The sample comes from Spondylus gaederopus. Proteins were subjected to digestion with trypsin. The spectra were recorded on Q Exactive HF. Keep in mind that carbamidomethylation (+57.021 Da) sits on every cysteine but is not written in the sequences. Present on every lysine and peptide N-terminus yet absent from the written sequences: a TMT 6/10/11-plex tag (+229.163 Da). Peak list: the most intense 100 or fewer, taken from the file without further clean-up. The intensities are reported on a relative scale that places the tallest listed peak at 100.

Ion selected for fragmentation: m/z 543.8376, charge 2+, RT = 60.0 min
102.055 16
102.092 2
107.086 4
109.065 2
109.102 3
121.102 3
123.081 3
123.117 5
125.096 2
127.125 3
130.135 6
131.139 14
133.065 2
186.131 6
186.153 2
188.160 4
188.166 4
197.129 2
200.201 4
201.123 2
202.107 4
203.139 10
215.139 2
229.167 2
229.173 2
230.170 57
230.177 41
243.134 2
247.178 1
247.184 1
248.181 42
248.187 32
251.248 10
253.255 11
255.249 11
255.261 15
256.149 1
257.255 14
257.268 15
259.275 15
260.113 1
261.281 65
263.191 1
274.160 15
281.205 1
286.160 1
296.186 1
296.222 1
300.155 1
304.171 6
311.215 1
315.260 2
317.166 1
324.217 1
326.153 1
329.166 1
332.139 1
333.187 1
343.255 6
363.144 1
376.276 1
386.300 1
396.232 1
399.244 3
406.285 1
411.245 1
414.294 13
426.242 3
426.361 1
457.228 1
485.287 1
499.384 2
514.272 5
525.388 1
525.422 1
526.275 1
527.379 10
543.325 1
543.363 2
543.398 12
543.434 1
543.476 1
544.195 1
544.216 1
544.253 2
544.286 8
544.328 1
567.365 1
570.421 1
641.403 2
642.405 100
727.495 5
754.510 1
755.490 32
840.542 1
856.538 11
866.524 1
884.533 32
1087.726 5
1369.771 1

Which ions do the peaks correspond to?
- 642.41: b_4+
- 230.17: cleaved tag
- 884.53: b_6+
- 755.49: b_5+
- 102.06: imm(E)
- 131.14: tag reporter
- 414.29: b_2+
- 856.54: a_6+
- 203.14: y_2+
- 527.38: b_3+
- 130.14: tag reporter
- 343.26: b_1+
- 727.50: a_5+
- 127.13: tag reporter
- 315.26: a_1+
- 499.38: a_3+
- 386.30: a_2+
- 300.16: internal ALD
- 866.52: b_6-H2O+

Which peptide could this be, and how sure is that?
1. LALDLEIA, 95%

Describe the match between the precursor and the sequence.
The computed m/z is 543.8340; the error is therefore +6.6 ppm.

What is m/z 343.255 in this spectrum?
The ion observed at m/z 343.255 is b_1+. It represents the first residue (L), charge 1+.

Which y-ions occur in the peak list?
y2.

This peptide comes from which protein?
Keratin, type II cytoskeletal 1 (KRT1, P04264, Homo sapiens), residues 473 to 480.